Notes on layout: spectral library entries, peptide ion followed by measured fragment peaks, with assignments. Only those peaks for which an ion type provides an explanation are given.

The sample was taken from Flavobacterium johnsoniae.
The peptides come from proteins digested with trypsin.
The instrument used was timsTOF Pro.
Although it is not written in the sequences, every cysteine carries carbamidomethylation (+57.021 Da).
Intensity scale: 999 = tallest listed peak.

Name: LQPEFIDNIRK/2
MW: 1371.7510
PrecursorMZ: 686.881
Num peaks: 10
517.78 174 y8++
557.80 101 y9-NH3++
566.31 999 y9++
598.28 54 b5-NH3+
628.35 67 y5-NH3+
645.37 347 y5+
758.46 90 y6+
905.53 93 y7+
1034.56 248 y8+
1131.62 532 y9+
Assignment confidence: 99%

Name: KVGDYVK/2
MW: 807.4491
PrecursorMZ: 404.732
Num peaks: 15
272.12 147 internal VGD
279.10 98 internal DY
383.19 40 b4-NH3+
396.22 132 precursor-NH3++
400.22 128 b4+
409.24 326 y3+
435.19 205 internal VGDY
506.27 86 y4-H2O+
524.27 148 y4+
546.25 83 b5-NH3+
563.28 262 b5+
581.30 752 y5+
645.33 68 b6-NH3+
662.36 66 b6+
680.36 999 y6+
Assignment confidence: 99%

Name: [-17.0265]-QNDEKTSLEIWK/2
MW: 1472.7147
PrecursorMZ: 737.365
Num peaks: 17
324.08 13 b3-NH3+
333.20 15 y2+
446.28 32 y3+
470.15 12 b4+
493.79 19 y8-H2O++
558.31 54 y9-H2O++
567.31 15 y9++
575.32 21 y4+
598.25 14 b5+
655.32 12 b11-H2O++
775.43 48 y6+
876.48 47 y7+
881.40 16 b8-H2O+
899.41 28 b8+
1133.61 14 y9+
1141.54 31 b10+
1473.72 999 precursor+
Assignment confidence: 99%

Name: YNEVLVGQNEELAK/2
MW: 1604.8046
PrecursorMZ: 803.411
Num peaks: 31
261.08 25 b2-NH3+
278.11 121 b2+
331.23 37 y3+
343.16 109 internal NEV
379.15 47 a3+
390.13 142 b3-NH3+
407.16 407 b3+
456.24 142 internal NEVL
460.27 25 y4+
478.23 95 a4+
488.22 33 b4-H2O+
489.20 71 b4-NH3+
506.22 323 b4+
589.32 36 y5+
591.31 140 a5+
601.29 34 b5-H2O+
602.28 190 b5-NH3+
619.31 275 b5+
664.85 41 y12++
701.35 72 b6-NH3+
703.36 149 y6+
718.37 296 b6+
775.39 31 b7+
794.41 30 precursor-H2O++
831.42 148 y7+
871.41 39 y8-NH3+
888.44 999 y8+
987.51 479 y9+
1100.59 408 y10+
1199.67 184 y11+
1328.71 29 y12+
Assignment confidence: 99%